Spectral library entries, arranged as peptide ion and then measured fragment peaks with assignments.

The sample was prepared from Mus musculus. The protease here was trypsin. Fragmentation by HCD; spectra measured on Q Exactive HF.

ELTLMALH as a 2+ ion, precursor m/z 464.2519
<peaks>
(120.081,27),
(129.066,3),
(129.102,11),
(130.065,7),
(130.086,3),
(136.076,11),
(141.066,4),
(143.118,5),
(147.113,5),
(149.044,3),
(152.107,3),
(156.077,100) y1,
(157.133,3) int. AL-CO,
(159.092,11),
(169.133,9),
(170.117,3),
(173.129,4),
(175.119,4),
(183.149,5),
(185.128,2) int. AL,
(186.124,5),
(187.144,27),
(191.117,3),
(197.129,23),
(199.181,6),
(201.123,4),
(203.085,5) int. MA,
(204.134,5),
(211.145,3),
(215.139,51) a2,
(217.135,5) int. LM-CO,
(223.155,7),
(225.123,9) b2-H2O,
(227.176,4),
(233.164,4),
(237.123,6),
(243.134,8) b2,
(244.165,8),
(245.131,6) int. LM,
(251.149,14) y2-H2O,
(268.166,2),
(269.161,20) y2,
(280.166,3),
(288.203,2),
(303.097,4),
(308.160,5),
(316.170,6) int. LMA,
(322.186,3) y3-H2O,
(326.171,15) b3-H2O,
(340.198,16) y3,
(342.017,2),
(343.016,5),
(346.178,6) int. TLM,
(359.027,7),
(359.171,3),
(360.029,10),
(361.026,19),
(393.250,12),
(417.216,7) int. TLMA,
(421.245,3),
(431.088,5),
(471.238,27) y4,
(584.325,8) y5,
(685.375,6) y6
</peaks>
Confidence: 0.99

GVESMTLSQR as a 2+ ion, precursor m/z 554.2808
<peaks>
(120.081,48),
(129.102,87) a2,
(130.050,8),
(130.087,7),
(136.076,28),
(145.097,6),
(147.076,10),
(147.113,6),
(150.058,6),
(156.077,16),
(157.097,22) b2,
(159.077,5),
(159.113,6),
(169.134,6),
(173.092,7),
(173.129,78),
(175.119,21) y1,
(183.149,17),
(185.092,6),
(199.071,7),
(200.139,7),
(201.124,69),
(211.144,15),
(212.103,7),
(215.139,7),
(217.083,6),
(219.150,6),
(221.128,100),
(226.118,6),
(244.108,10),
(244.166,7),
(249.123,67),
(249.161,5),
(253.119,22),
(256.164,6),
(257.150,6),
(284.161,67) int. TLS-H2O,
(293.113,7),
(302.171,41) int. TLS,
(310.140,12),
(336.154,21),
(341.145,8),
(343.197,10),
(354.166,11),
(355.164,6) b4-H2O,
(390.208,20) y3,
(403.234,13),
(413.145,6),
(423.225,7),
(431.228,8),
(440.248,14),
(503.292,15) y4,
(525.305,26),
(604.343,25) y5,
(735.383,13) y6,
(822.405,26) y7,
(879.523,8),
(933.453,6),
(934.460,7),
(951.458,14) y8
</peaks>
Confidence: 0.90

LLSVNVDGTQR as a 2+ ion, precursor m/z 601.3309
<peaks>
(120.081,29),
(129.066,7),
(129.102,100),
(130.086,19),
(131.118,7),
(133.061,8),
(136.076,54),
(141.102,7),
(143.118,20),
(147.076,8),
(147.113,25),
(156.077,9),
(157.133,12),
(158.092,7) y1-NH3,
(159.113,19),
(169.133,8),
(171.113,14),
(173.092,10),
(173.128,15),
(175.119,39) y1,
(183.113,12),
(183.149,19),
(185.129,9),
(185.165,16),
(186.122,8),
(187.108,10),
(197.128,8),
(199.107,9),
(199.180,61) a2,
(201.087,9),
(201.123,41),
(211.144,23),
(213.087,8),
(213.160,12),
(215.139,9),
(225.123,8),
(227.102,9),
(227.175,25) b2,
(228.134,7),
(229.118,17),
(240.134,8),
(242.150,34),
(243.132,7),
(244.165,10),
(261.123,9),
(296.196,17) b3-H2O,
(301.114,8),
(304.161,9),
(310.212,8),
(311.215,13),
(314.170,8),
(314.207,10) b3,
(355.233,15),
(382.252,7),
(461.246,31) y4,
(487.255,8),
(539.259,7),
(576.271,15) y5,
(675.341,11) y6,
(789.385,27) y7,
(790.378,11),
(888.416,9),
(973.488,15),
(975.485,32) y9
</peaks>
Confidence: 0.99